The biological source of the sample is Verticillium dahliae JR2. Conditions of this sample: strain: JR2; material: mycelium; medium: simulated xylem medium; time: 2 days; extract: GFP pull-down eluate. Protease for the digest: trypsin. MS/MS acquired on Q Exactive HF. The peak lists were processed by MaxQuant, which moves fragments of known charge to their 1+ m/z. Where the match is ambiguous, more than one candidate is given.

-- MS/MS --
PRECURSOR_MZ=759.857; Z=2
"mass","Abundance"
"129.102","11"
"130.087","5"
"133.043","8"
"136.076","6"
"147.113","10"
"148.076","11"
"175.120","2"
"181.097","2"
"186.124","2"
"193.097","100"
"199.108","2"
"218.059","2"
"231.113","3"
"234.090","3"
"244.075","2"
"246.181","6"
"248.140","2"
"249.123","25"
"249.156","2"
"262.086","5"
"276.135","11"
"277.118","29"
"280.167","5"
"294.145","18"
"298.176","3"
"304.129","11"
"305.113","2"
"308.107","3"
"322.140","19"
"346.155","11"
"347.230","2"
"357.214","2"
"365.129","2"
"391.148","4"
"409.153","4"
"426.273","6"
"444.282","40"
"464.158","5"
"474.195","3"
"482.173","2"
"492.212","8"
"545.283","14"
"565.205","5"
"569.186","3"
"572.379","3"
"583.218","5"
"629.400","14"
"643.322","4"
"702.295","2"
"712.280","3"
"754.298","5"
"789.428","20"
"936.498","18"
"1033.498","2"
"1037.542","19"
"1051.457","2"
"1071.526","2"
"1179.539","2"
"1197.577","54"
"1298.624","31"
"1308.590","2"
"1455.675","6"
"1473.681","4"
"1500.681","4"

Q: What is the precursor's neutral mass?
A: Using (m/z − 1.00728) × 2, the mass is 1517.699 Da.

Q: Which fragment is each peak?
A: y1 = 147.11 | y2 = 246.18 | y3 = 347.23 | y4 = 444.28 | y5 = 572.38 | y6 = 629.40 | y7 = 789.43 | y8 = 936.50 | y9 = 1037.54 | y10 = 1197.58 | y11 = 1298.62 | b2 = 322.14 | b3 = 482.17 | b4 = 583.22 | y1-H2O = 129.10 | y1-NH3 = 130.09 | y4-H2O = 426.27 | b2-H2O = 304.13 | b3-H2O = 464.16 | b4-H2O = 565.21 | b5-H2O = 712.28 | a1 = 193.10 | a2 = 294.15 | internal PT-H2O = 181.10 | internal GK = 186.12 | internal PT = 199.11 | internal C(cam)G = 218.06 | internal TF-H2O = 231.11 | internal TC(cam)-CO = 234.09 | internal TC(cam)-H2O = 244.08 | internal TF = 249.12 | internal TC(cam) = 262.09 | internal PTV-H2O = 280.17 | internal PTV = 298.18 | internal FC(cam) = 308.11 | internal C(cam)GK = 346.16 | internal FC(cam)G = 365.13 | internal C(cam)TF = 409.15 | internal C(cam)TFC(cam) = 569.19 | imm. C(cam) = 133.04 | imm. Y = 136.08

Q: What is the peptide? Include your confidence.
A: (cam)-YTC(cam)TFC(cam)GKPTVK
Match confidence: probable, 85%

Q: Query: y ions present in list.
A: y1, y2, y3, y4, y5, y6, y7, y8, y9, y10 and y11.

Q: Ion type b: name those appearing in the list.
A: b2, b3 and b4.

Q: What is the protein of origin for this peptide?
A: 60S ribosomal protein L43 (BJF96_g9967, A0A2J8BPJ5), residues 37 to 48.